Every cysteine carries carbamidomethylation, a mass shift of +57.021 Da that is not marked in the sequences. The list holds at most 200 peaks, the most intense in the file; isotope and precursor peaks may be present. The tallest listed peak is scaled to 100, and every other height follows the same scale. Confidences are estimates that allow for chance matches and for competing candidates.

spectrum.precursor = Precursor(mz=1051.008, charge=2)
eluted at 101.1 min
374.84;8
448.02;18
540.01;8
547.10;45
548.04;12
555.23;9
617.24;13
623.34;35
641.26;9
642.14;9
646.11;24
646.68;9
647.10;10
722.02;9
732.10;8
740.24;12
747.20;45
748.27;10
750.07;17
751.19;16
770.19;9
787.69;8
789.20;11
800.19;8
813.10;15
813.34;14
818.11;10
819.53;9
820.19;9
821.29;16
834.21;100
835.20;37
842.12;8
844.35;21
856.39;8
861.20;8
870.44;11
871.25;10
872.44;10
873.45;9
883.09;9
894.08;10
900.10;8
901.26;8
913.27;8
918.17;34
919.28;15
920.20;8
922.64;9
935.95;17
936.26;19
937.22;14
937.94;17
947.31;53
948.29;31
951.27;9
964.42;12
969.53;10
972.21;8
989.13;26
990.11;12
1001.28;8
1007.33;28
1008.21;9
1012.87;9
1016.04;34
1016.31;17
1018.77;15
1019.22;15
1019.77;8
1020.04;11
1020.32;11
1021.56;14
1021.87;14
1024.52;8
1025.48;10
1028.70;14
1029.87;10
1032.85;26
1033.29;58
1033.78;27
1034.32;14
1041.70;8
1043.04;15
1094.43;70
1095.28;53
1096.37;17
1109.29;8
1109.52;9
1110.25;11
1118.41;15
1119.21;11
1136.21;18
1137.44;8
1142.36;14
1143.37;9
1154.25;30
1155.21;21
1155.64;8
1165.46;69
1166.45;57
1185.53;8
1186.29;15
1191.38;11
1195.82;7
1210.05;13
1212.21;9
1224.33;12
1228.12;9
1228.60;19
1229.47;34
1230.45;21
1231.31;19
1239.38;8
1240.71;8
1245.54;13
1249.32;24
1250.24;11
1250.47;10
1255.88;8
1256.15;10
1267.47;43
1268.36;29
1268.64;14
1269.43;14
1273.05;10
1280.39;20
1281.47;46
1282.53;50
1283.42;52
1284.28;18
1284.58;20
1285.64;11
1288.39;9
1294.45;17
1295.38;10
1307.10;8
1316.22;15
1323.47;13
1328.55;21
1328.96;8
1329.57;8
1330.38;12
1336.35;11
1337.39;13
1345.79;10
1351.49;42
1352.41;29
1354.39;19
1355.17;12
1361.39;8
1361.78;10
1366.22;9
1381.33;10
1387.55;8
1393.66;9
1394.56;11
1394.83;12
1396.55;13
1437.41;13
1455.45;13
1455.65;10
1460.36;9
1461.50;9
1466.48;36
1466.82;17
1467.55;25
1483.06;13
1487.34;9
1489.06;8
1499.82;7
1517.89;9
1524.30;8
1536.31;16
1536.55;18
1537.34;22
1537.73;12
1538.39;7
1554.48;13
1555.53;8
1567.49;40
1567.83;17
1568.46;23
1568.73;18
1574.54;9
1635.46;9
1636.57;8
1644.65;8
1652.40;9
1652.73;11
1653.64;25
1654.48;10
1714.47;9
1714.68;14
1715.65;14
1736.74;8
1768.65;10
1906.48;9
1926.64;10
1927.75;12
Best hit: TGVEFTDGEAFLSTVVTDGR (99%)
Molecular formula: C91H141N23O34 | Monoisotopic mass: 2100.0011 Da | Backbone bonds with an ion: 14 of 19 | Measured neutral mass: 2100.001 Da | Order not fixed by the main ion series: T1-E4, T17-G19
Ion assignments: y4 at 448.02; y5 at 547.10; y6 at 646.11; y7 at 747.20; y8 at 834.21; y9 at 947.31; y10 at 1094.43; y11 at 1165.46; y12 at 1294.45; y13 at 1351.49; y14 at 1466.48; y15 at 1567.49; y16 at 1714.68; b7 at 750.07; b9 at 936.26; b10 at 1007.33; b11 at 1154.25; b12 at 1267.47; b13 at 1354.39; b14 at 1455.45; b15 at 1554.48; b16 at 1653.64; b19 at 1926.64; b7-H2O at 732.10; b8-H2O at 789.20; b9-H2O at 918.17; b15-H2O at 1536.55; a12 at 1239.38; precursor-H2O 2+ at 1041.70; y5 M+1 at 548.04; y7 M+1 at 748.27; y8 M+1 at 835.20; b9-H2O M+1 at 919.28; b9 M+1 at 937.22; y9 M+1 at 948.29; b10 M+1 at 1008.21; y10 M+1 at 1095.28; b11 M+1 at 1155.21; y11 M+1 at 1166.45; b12 M+1 at 1268.36; y12 M+1 at 1295.38; y13 M+1 at 1352.41; b15 M+1 at 1555.53; b16 M+1 at 1654.48; y16 M+1 at 1715.65; b19 M+1 at 1927.75

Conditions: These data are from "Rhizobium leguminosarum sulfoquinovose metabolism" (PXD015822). Species: Rhizobium cf. leguminosarum. Sample details: material: whole cell lysate; treatment: sulfoquinovose. Enzyme used for proteolysis: trypsin. Instrument and fragmentation method: LTQ Orbitrap Elite, CID. Fragment m/z values are accurate only to about 0.5.